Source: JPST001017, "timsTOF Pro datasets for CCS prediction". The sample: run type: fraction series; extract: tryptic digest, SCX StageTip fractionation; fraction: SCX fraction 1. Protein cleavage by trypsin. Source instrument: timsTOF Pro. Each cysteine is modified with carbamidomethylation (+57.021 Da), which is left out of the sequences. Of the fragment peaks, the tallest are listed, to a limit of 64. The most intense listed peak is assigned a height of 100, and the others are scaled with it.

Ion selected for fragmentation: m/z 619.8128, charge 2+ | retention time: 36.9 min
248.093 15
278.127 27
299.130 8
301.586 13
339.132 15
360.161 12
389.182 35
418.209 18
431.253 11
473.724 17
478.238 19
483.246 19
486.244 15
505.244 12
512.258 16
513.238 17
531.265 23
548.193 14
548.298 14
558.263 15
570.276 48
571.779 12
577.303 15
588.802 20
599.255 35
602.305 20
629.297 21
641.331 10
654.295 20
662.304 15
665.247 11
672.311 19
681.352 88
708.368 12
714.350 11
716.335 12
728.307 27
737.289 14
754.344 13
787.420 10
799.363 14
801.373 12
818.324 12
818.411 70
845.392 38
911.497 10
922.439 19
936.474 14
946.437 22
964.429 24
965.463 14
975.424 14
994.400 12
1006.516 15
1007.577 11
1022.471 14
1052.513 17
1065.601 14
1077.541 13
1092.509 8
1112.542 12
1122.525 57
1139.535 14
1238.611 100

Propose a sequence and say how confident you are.
1) VSSFHASFTQK: confident, 99%

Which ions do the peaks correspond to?
- y6, 681.352
- y7, 818.411
- y8^2, 483.246
- y9, 1052.513
- y10, 1139.535
- y10^2, 570.276
- b5, 558.263
- b6, 629.297
- b7, 716.335
- b10, 1092.509
- y10-NH3, 1122.525
- b8-H2O, 845.392
- b9-H2O, 946.437
- b9-H2O^2, 473.724
- precursor, 1238.611

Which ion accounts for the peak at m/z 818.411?
The peak at m/z 818.411 belongs to y7, i.e. the last 7 residues (HASFTQK), charge 1+.

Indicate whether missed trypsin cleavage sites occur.
Zero missed sites.

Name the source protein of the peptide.
Outer-membrane lipoprotein carrier protein (lolA, P61318), residues 34 to 44.